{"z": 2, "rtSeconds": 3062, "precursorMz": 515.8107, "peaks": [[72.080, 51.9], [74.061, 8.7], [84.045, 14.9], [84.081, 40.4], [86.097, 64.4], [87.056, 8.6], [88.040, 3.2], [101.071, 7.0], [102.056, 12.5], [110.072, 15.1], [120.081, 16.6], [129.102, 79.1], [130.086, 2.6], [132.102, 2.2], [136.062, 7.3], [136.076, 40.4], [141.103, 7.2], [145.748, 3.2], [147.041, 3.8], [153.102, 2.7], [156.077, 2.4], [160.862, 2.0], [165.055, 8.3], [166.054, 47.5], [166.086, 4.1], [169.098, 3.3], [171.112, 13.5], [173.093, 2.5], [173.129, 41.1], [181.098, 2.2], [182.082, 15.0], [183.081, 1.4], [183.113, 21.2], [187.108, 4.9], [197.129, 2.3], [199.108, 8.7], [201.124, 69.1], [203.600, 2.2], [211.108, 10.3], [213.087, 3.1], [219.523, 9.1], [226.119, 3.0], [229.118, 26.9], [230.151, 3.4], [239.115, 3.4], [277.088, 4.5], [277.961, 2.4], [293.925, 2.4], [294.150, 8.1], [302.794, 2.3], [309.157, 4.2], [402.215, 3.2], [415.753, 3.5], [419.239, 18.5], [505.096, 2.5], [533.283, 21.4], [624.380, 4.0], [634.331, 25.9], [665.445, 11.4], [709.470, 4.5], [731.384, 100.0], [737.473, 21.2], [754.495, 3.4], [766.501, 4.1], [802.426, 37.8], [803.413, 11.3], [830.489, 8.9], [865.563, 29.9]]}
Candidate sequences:
#1 SLPRGILKM(+15.99) 75%
Measured neutral mass: 1029.607 Da
Peak assignments:
84.081 → Imm-K-NH3
86.097 → Imm-L/I
102.056 → y1-CH4SO
166.054 → y1
173.129 → a2
183.113 → b2-H2O
201.124 → b2
230.151 → y2-CH4SO
294.150 → y2
415.753 → y7++
624.380 → b6
665.445 → int. PRGILK
709.470 → a7
737.473 → b7
766.501 → y7-CH4SO
830.489 → y7
865.563 → b8

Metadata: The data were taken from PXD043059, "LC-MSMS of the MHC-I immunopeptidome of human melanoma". Species sampled: Homo sapiens. Data were acquired on peptides that had not been treated with a protease. Recorded on orbitrap.